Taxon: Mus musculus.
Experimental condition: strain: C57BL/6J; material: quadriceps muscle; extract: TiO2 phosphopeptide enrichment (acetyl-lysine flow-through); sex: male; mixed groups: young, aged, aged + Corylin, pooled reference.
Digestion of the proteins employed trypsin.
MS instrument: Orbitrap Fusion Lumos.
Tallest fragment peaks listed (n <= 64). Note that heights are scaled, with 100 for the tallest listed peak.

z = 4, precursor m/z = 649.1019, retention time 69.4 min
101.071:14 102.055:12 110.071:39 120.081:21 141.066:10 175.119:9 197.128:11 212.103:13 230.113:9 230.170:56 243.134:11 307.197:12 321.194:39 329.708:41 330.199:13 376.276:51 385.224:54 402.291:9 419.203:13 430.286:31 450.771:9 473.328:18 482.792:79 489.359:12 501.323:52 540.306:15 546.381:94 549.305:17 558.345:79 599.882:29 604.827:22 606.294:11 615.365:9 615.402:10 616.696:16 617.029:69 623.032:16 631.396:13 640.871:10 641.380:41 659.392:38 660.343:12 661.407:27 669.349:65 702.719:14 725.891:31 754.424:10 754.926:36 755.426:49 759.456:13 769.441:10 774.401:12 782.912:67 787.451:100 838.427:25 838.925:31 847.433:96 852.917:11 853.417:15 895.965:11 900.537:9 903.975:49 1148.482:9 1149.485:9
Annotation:
376.276,y1
489.359,y2
546.381,y3
661.407,y4
482.792,y6(2+)
540.306,y7(2+)
604.827,y8(2+)
669.349,y9(2+)
725.891,y10(2+)
782.912,y11(2+)
847.433,y12(2+)
903.975,y13(2+)
430.286,b1
501.323,b2
558.345,b3
659.392,b4
330.199,b4(2+)
787.451,b5
900.537,b6
450.771,b6(2+)
660.343,y9-H2O(2+)
774.401,y11-NH3(2+)
838.427,y12-H2O(2+)
838.925,y12-NH3(2+)
641.380,b4-H2O
321.194,b4-H2O(2+)
769.441,b5-H2O
385.224,b5-H2O(2+)
402.291,a1
473.328,a2
631.396,a4
759.456,a5
212.103,int TQ-H2O
230.113,int TQ
243.134,int IE
419.203,int DFR
101.071,Q immonium
102.055,E immonium
120.081,F immonium
230.170,intact tag
Sequence: (+229.16)-K(+72.02)AGTQIENIEEDFRDGLK(+229.16)
Confidence: 75%